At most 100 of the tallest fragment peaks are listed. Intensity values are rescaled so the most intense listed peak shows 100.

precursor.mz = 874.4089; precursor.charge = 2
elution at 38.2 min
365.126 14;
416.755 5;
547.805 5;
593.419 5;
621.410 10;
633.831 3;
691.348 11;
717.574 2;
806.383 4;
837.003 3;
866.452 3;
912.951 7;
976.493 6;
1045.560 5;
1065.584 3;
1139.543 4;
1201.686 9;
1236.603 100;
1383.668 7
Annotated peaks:
- y7, 691.348
- y8, 806.383
- y10, 976.493
- y11, 1139.543
- y12, 1236.603
- y13, 1383.668
Possible identities:
#1 SNYFPYGIDFGGPTGR (very likely)
Modifications: none; Chemical formula: C81H110N20O24; Calculated mass: 1746.8002 Da; Matched intensity: 63%; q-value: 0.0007; Neutral mass: 1746.803 Da

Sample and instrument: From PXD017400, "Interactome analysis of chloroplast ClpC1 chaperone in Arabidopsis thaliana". Sample origin: Arabidopsis thaliana. Conditions of this sample: material: rosette leaf, StrepTactin affinity eluate. Proteins were proteolysed with trypsin. The measurements were made on Q Exactive.